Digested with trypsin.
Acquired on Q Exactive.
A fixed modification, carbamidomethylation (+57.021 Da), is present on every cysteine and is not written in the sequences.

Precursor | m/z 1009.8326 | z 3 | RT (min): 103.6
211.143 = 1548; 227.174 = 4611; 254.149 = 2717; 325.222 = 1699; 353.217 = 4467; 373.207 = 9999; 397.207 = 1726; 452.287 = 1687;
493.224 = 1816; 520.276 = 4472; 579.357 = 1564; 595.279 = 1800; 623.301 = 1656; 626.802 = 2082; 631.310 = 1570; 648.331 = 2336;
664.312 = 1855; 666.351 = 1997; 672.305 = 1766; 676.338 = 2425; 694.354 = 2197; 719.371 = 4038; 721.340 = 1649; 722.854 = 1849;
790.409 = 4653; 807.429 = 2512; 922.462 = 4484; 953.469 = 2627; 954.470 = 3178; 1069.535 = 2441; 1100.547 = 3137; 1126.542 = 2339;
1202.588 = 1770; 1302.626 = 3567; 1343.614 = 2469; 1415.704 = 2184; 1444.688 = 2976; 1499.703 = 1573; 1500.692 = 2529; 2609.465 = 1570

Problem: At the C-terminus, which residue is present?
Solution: Lysine (K)

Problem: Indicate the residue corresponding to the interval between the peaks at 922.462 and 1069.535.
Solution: Spacing 147.073 -> phenylalanine (F), residue mass 147.068.

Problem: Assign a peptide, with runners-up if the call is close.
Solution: LADAHSVLDFGCGVGILTTFYAAQFPEK (0.99)

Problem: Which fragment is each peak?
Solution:
227.174	internal IL
373.207	y3
520.276	y4
595.279	b6
631.310	y5-NH3
648.331	y5
666.351	a7
672.305	b13²⁺
676.338	b7-H2O
694.354	b7
719.371	y6
790.409	y7
807.429	b8
922.462	b9
953.469	y8
954.470	y8 M+1
1069.535	b10
1100.547	y9
1126.542	b11
1302.626	y11
1343.614	b13
1415.704	y12
1499.703	b15